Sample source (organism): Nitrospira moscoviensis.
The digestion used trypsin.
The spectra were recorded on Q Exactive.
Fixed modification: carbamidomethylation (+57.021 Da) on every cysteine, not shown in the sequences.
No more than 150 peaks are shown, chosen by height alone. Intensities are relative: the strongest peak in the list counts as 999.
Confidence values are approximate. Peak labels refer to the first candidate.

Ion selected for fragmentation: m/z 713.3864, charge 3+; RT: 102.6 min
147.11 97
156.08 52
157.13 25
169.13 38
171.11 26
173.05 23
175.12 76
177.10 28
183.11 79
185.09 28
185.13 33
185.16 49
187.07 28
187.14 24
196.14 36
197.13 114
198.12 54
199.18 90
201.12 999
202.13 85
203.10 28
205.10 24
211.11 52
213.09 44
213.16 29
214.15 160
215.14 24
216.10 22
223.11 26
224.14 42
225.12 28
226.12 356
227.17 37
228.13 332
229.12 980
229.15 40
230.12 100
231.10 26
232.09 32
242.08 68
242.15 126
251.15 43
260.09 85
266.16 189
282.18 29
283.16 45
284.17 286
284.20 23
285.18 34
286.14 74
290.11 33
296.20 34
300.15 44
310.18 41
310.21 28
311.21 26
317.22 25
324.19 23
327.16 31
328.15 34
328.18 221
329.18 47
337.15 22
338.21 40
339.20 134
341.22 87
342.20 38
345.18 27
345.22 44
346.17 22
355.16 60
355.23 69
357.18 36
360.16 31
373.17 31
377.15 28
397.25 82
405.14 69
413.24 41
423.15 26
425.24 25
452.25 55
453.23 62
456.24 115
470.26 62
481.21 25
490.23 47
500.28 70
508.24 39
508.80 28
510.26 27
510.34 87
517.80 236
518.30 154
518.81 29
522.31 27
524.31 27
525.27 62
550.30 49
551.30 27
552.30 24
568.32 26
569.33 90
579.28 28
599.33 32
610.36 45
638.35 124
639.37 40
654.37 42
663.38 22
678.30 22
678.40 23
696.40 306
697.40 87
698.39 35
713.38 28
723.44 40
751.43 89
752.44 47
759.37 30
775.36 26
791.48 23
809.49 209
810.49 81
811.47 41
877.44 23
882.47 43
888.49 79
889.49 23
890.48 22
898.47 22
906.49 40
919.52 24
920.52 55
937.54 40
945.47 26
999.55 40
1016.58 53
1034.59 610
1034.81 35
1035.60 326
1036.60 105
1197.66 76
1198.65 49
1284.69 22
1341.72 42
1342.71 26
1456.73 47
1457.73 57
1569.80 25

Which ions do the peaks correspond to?
147.11 y1 +K, 284.17 y2 +H, 397.25 y3 +I, 510.34 y4 +L, 696.40 y6 +GE, 809.49 y7 +I, 937.54 y8 +Q, 1034.59 y9 +P, 517.80 y9++, 1197.66 y10 +Y, 599.33 y10++, 1284.69 y11 +S, 1341.72 y12 +G, 1456.73 y13 +D, 229.12 b2 +DL, 328.18 b3 +V, 456.24 b4 +Q, 569.33 b5 +L, 266.16 y2-H2O, 791.48 y7-H2O, 920.52 y8-NH3, 1016.58 y9-H2O, 211.11 b2-H2O, 310.18 b3-H2O, 201.12 a2, 713.38 prec+++, 171.11 internal-IG, 173.05 internal-DG, 185.16 internal-LV-CO, 187.07 internal-GE, 198.12 internal-PQ-CO, 199.18 internal-LL-CO, 213.16 internal-LV, 214.15 internal-QL-CO, 226.12 internal-PQ, 227.17 internal-LL, 228.13 internal-VQ, 242.08 internal-DGS-H2O, 242.15 internal-QL, 251.15 internal-IH, 260.09 internal-DGS, 286.14 internal-LDG, 300.15 internal-IGE, 339.20 internal-PQI, 341.22 internal-LVQ, 342.20 internal-LLD, 355.23 internal-QLL, 373.17 internal-LDGS, 413.24 internal-IGEL, 423.15 internal-DGSY, 470.26 internal-QLLD, 525.27 internal-PQIGE, 638.35 internal-PQIGEL, 202.13 a2 13C, 230.12 b2 13C, 285.18 y2 13C, 329.18 b3 13C, 518.30 y9++ 13C, 518.81 y9++ 13C2, 697.40 y6 13C, 810.49 y7 13C, 1035.60 y9 13C, 1036.60 y9 13C2, 1198.65 y10 13C, 1457.73 y13 13C

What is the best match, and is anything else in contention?
* DLVQLLDGSYPQIGELIHK (confidence 99%)

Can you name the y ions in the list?
y1, y2, y3, y4, y6, y7, y8, y9, y10, y11, y12 and y13.

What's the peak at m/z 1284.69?
m/z 1284.69 is due to y11, that is, the last 11 residues (SYPQIGELIHK), charge 1+.